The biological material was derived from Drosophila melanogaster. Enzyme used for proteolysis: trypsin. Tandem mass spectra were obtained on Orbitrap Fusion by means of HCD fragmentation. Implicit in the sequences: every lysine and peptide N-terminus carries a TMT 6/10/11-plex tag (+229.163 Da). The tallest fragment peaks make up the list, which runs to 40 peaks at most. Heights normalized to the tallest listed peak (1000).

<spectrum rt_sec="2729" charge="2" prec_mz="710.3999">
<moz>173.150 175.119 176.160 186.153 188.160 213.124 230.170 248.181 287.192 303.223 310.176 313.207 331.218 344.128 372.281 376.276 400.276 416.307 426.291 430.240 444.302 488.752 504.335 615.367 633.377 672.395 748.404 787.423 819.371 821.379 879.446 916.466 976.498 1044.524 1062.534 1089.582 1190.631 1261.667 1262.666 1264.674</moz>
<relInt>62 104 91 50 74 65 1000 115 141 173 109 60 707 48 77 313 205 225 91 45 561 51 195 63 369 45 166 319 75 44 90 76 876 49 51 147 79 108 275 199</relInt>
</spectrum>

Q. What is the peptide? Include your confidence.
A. TLPMDEQK
Conf.: near certain

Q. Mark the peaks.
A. 376.276 is y1, 504.335 is y2, 633.377 is y3, 748.404 is y4, 879.446 is y5, 976.498 is y6, 488.752 is y6(2+), 1089.582 is y7, 331.218 is b1, 444.302 is b2, 672.395 is b4, 787.423 is b5, 916.466 is b6, 1044.524 is b7, 615.367 is y3-H2O, 426.291 is b2-H2O, 303.223 is a1, 416.307 is a2, 344.128 is int(PMD), 230.170 is whole tag

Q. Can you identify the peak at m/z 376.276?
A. m/z 376.276 represents y1, namely the last residue (K), charge 1+.